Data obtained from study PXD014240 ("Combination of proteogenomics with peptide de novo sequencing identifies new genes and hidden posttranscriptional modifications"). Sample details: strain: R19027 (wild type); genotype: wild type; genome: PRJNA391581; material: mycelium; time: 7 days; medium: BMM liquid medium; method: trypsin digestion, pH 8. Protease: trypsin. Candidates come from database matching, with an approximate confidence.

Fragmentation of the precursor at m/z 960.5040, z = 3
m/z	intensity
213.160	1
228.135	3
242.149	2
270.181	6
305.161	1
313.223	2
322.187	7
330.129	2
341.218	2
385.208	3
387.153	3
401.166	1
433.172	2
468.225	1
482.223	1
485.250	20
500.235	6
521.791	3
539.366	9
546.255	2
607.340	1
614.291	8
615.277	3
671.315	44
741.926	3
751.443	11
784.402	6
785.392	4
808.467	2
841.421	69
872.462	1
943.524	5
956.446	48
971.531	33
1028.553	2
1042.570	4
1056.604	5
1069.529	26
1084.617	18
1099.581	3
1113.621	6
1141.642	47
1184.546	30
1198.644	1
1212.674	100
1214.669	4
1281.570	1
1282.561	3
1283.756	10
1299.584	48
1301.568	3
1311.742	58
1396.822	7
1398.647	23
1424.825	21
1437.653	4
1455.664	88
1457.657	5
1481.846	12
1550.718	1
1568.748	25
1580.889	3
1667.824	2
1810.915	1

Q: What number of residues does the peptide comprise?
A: Length: 27 residues.

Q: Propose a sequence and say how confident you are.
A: AVVLRPDGYIGAVLGVDDIDGLGEYFR, probability 0.99

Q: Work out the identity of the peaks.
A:
mz,ion
322.187,y2 +FR
485.250,y3 +Y
614.291,y4 +E
671.315,y5 +G
784.402,y6 +L
841.421,y7 +G
956.446,y8 +D
1069.529,y9 +I
1299.584,y11 +DD
1398.647,y12 +V
1455.664,y13 +G
1568.748,y14 +L
1667.824,y15 +V
270.181,b3 +AVV
539.366,b5 +LR
751.443,b7 +PD
808.467,b8 +G
971.531,b9 +Y
1084.617,b10 +I
1141.642,b11 +G
1212.674,b12 +A
1311.742,b13 +V
1424.825,b14 +L
1481.846,b15 +G
305.161,y2-NH3
468.225,y3-NH3
1281.570,y11-H2O
1282.561,y11-NH3
1437.653,y13-H2O
1396.822,a14
213.160,int. VL
228.135,int. GAV
242.149,int. IGA
330.129,int. VDD
341.218,int. IGAV
385.208,int. LGVD
387.153,int. GVDD
401.166,int. DIDG
433.172,int. PDGY
546.255,int. PDGYI

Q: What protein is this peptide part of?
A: Phenol 2-monooxygenase (SMACR_03046, A0A8S8ZU06), residues 595 to 621.

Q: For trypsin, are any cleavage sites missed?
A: Zero.

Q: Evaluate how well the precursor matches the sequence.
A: Expected m/z 960.5028; deviation +1.3 ppm.